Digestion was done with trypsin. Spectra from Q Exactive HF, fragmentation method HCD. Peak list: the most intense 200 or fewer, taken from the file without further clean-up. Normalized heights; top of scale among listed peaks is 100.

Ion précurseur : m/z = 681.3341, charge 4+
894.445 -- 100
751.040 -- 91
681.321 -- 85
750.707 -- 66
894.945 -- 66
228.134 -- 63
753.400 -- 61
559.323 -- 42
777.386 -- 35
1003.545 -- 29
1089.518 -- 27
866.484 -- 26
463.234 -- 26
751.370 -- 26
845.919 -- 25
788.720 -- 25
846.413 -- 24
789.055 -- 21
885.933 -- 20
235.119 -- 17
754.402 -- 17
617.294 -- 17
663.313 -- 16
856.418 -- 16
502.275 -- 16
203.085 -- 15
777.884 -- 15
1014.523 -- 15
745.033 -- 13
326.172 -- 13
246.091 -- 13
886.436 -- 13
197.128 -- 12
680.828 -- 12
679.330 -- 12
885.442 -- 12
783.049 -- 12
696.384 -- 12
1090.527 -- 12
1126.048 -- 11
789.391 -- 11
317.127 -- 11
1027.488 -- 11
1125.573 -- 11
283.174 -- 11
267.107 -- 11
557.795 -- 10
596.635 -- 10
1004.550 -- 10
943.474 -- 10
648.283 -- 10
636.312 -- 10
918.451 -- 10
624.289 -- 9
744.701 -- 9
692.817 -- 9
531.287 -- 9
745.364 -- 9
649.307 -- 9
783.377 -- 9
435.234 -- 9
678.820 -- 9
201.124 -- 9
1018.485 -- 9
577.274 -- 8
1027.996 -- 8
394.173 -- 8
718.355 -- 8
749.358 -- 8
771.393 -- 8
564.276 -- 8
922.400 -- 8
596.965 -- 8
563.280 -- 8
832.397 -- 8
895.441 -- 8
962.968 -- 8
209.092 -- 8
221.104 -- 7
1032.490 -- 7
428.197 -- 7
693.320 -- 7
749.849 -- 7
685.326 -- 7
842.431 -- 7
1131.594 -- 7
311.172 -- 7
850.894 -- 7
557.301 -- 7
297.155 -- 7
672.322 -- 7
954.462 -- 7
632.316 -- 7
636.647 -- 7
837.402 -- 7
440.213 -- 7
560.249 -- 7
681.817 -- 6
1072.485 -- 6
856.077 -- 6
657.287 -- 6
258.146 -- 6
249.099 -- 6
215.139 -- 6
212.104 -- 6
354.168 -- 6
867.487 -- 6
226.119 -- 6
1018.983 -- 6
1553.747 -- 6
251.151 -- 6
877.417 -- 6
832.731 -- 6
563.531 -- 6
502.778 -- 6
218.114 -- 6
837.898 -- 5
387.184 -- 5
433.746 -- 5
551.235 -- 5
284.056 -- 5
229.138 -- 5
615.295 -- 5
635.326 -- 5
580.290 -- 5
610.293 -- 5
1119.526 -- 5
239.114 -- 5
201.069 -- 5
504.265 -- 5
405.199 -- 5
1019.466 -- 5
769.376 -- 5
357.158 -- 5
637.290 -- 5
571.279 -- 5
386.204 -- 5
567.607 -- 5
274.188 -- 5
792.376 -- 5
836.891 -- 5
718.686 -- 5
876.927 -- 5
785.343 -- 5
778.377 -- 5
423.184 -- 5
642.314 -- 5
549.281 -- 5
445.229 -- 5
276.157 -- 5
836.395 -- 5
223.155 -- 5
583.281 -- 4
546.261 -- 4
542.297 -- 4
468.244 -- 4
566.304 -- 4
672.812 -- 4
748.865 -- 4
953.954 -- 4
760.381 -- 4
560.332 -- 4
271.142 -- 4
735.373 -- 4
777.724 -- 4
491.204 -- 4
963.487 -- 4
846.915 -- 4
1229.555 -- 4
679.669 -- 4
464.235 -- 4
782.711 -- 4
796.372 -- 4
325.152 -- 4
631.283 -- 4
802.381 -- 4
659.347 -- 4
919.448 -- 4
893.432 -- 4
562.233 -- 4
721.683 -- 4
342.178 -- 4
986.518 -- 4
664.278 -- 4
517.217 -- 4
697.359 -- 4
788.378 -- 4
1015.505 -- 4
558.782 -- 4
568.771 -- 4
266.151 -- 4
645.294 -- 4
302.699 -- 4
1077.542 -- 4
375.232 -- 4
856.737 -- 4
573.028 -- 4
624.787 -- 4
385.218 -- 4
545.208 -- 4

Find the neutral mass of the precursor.
2721.307 Da. Working: subtract the proton mass 1.00728 from the m/z, then multiply by 4.

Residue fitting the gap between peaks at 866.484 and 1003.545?
Between the peaks lies a gap of 137.061, matching histidine (H), for which the residue mass is 137.059.

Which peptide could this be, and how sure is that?
GVAMNPVEHPHGGGNHQHIGHPSTVR (99%)

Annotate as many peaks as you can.
274.19 = y2 | 375.23 = y3 | 559.32 = y5 | 696.38 = y6 | 753.40 = y7 | 866.48 = y8 | 433.75 = y8++ | 1003.55 = y9 | 502.28 = y9++ | 1131.59 = y10 | 566.30 = y10++ | 748.87 = y14++ | 1553.75 = y15 | 777.39 = y15++ | 845.92 = y16++ | 564.28 = y16+++ | 894.45 = y17++ | 596.64 = y17+++ | 962.97 = y18++ | 1027.49 = y19++ | 685.33 = y19+++ | 718.36 = y20+++ | 1125.57 = y21++ | 750.71 = y21+++ | 788.72 = y22+++ | 832.40 = y23+++ | 856.08 = y24+++ | 642.31 = y24++++ | 228.13 = b3 | 1032.49 = b10 | 796.37 = b16++ | 542.30 = y5-NH3 | 986.52 = y9-NH3 | 557.30 = y10-H2O++ | 557.80 = y10-NH3++ | 837.40 = y16-NH3++ | 885.44 = y17-H2O++ | 885.93 = y17-NH3++ | 953.95 = y18-H2O++ | 954.46 = y18-NH3++ | 1018.49 = y19-H2O++ | 197.13 = int PV | 201.12 = int TV | 203.09 = int AM | 212.10 = int NP | 223.16 = int HI-CO | 235.12 = int HP | 239.11 = int EH-CO | 246.09 = int MN | 249.10 = int EH-H2O | 251.15 = int HI | 267.11 = int EH | 311.17 = int NPV | 317.13 = int AMN | 326.17 = int PVE | 440.21 = int NPVE | 445.23 = int HIGH | 229.14 = b3 M+1 | 502.78 = y9++ M+1 | 596.97 = y17+++ M+1 | 718.69 = y20+++ M+1 | 751.04 = y21+++ M+1 | 751.37 = y21+++ M+2 | 754.40 = y7 M+1 | 777.88 = y15++ M+1 | 789.06 = y22+++ M+1 | 789.39 = y22+++ M+2 | 832.73 = y23+++ M+1 | 837.90 = y16-NH3++ M+1 | 846.41 = y16++ M+1 | 846.92 = y16++ M+2 | 856.42 = y24+++ M+1 | 867.49 = y8 M+1 | 886.44 = y17-NH3++ M+1 | 894.95 = y17++ M+1 | 895.44 = y17++ M+2 | 1004.55 = y9 M+1 | 1018.98 = y19-H2O++ M+1 | 1028.00 = y19++ M+1